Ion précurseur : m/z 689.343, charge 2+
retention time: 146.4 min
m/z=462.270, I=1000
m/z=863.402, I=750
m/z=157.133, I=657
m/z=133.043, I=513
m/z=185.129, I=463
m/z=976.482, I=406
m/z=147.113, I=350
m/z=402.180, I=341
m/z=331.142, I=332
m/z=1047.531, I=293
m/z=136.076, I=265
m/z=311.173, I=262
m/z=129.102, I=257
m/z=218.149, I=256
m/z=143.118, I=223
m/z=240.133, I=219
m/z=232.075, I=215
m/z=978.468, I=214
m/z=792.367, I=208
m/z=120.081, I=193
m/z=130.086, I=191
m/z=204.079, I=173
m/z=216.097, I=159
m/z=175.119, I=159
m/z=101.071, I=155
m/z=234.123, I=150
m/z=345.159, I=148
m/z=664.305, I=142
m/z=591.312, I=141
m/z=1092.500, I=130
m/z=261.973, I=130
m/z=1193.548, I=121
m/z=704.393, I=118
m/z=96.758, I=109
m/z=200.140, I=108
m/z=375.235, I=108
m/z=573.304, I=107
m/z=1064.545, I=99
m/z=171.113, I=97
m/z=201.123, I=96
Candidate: IATNNC(cam)LEPFAK [high, 99%]
PTMs: carbamidomethylation on C6; Theoretical neutral mass: 1376.6758 Da; Explained intensity: 50%; Bonds covered: 8 of 11; Order not shown by the fragments: I1-A2, N5-C6, P9-F10
Ion assignments: [(120.081, "Imm-F"), (129.102, "y1-H2O"), (130.086, "y1-NH3"), (133.043, "Imm-C(cam)"), (147.113, "y1"), (157.133, "a2"), (185.129, "b2"), (200.140, "y2-H2O"), (201.123, "y2-NH3"), (216.097, "internal TN"), (218.149, "y2"), (462.270, "y4"), (573.304, "y5-H2O"), (591.312, "y5"), (704.393, "y6"), (978.468, "y8"), (1092.500, "y9"), (1193.548, "y10")]

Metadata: Sample: Trichoplax sp. H2. Recorded for this sample: material: whole animals. Cleaved with trypsin. Peptides were fragmented with HCD and the spectra were recorded on Q Exactive.